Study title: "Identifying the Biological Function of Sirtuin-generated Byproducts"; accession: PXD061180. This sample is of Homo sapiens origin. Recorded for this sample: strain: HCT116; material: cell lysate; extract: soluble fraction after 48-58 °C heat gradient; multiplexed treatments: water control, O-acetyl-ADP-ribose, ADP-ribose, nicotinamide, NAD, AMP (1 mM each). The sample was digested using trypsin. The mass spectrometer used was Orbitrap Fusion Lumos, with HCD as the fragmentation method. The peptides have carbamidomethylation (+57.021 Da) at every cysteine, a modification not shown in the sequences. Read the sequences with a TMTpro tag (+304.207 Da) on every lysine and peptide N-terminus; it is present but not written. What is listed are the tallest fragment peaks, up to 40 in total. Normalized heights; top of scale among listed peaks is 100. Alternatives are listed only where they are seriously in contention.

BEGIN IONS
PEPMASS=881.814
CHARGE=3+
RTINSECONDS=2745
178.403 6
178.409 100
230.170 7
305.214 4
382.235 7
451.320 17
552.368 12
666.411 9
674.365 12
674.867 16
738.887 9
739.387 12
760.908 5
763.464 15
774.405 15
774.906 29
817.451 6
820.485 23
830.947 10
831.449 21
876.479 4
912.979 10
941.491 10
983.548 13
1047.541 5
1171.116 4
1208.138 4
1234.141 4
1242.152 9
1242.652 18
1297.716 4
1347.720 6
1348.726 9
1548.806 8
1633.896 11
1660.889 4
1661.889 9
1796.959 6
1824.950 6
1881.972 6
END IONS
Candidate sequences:
- TFLRPSPEDEAIYGPNTK - secure
Modified residues: only the fixed ones; Calculated mass: 2642.4201 Da; Share of listed intensity explained: 39%; Bonds covered: 9 of 17; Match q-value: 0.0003; Source protein: Tight junction protein 2 (TJP2, Q9UDY2); Position in protein: 494-511; Observed mass: 2642.420 Da
Matched peaks: y1 = 451.320, y2 = 552.368, y4 = 763.464, y4++ = 382.235, y5 = 820.485, y6 = 983.548, b3 = 666.411, b9 = 1347.720, b9++ = 674.365, b10++ = 738.887, b11++ = 774.405, b12 = 1660.889, b12++ = 830.947, whole tag = 305.214, b9++ 13C = 674.867, b10++ 13C = 739.387, b9 13C = 1348.726